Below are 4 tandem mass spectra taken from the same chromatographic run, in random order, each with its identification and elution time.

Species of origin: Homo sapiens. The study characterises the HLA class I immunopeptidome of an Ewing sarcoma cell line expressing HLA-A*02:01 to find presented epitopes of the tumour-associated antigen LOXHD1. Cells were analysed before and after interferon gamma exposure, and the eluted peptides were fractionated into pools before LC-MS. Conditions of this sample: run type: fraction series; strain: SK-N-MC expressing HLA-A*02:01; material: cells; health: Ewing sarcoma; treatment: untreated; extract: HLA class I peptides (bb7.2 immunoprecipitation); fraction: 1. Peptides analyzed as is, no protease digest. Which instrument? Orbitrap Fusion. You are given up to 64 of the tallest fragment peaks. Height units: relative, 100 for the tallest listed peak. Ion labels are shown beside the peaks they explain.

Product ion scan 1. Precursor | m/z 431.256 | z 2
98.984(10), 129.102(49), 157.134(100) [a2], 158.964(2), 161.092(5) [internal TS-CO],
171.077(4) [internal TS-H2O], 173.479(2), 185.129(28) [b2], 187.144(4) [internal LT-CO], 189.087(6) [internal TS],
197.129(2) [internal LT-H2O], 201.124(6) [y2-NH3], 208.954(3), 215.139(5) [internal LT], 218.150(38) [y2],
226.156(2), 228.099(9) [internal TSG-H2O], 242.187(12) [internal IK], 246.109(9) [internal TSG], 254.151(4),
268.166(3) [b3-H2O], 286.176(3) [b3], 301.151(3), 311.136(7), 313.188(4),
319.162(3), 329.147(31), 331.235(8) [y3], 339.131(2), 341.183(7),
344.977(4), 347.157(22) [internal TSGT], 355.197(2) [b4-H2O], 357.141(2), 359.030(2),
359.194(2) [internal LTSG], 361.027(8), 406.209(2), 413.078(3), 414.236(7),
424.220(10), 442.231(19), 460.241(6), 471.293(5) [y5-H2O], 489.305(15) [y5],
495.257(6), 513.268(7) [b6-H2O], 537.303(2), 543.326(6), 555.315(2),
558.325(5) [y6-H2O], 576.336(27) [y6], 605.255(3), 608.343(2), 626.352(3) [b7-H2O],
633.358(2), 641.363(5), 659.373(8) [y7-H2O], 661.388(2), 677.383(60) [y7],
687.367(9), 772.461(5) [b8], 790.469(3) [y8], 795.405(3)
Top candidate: ALTSGTIKA, firm, 99%
Recorded at 31.0 min

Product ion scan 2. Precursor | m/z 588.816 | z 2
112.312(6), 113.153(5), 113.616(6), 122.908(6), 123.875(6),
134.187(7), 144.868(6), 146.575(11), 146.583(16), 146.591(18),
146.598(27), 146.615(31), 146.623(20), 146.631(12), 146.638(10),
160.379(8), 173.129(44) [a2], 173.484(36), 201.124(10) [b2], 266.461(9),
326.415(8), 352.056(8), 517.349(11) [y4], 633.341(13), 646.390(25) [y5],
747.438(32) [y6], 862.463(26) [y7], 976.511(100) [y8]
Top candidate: SLNDTETRKL, firm, 99%
Recorded at 25.7 min

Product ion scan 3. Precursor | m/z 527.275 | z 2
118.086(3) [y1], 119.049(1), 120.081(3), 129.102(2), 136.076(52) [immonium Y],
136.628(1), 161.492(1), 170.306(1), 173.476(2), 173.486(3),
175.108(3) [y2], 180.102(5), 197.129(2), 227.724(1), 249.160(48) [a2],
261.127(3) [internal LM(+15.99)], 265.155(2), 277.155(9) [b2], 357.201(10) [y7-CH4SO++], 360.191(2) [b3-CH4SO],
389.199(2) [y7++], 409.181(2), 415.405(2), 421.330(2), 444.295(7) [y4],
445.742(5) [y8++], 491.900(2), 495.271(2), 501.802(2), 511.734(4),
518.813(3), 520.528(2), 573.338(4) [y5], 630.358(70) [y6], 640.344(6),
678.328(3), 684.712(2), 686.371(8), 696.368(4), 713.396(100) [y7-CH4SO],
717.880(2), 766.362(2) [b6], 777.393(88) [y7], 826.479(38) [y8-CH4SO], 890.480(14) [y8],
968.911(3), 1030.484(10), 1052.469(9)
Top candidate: YLM(+15.99)GERLGV, firm, 99%
Recorded at 50.7 min

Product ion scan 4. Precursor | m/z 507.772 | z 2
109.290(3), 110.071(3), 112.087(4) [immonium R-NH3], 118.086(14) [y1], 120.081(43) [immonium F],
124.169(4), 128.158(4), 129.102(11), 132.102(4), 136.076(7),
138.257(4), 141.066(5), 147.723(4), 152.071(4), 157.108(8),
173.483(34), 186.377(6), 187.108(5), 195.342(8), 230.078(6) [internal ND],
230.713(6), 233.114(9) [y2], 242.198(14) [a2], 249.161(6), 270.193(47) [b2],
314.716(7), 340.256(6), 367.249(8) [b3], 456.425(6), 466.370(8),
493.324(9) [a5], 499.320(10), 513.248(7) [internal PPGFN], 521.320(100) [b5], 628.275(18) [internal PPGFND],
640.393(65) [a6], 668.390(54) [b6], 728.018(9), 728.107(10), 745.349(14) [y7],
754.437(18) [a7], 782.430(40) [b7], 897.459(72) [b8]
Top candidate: RLPPGFNDV, firm, 99%
Recorded at 57.9 min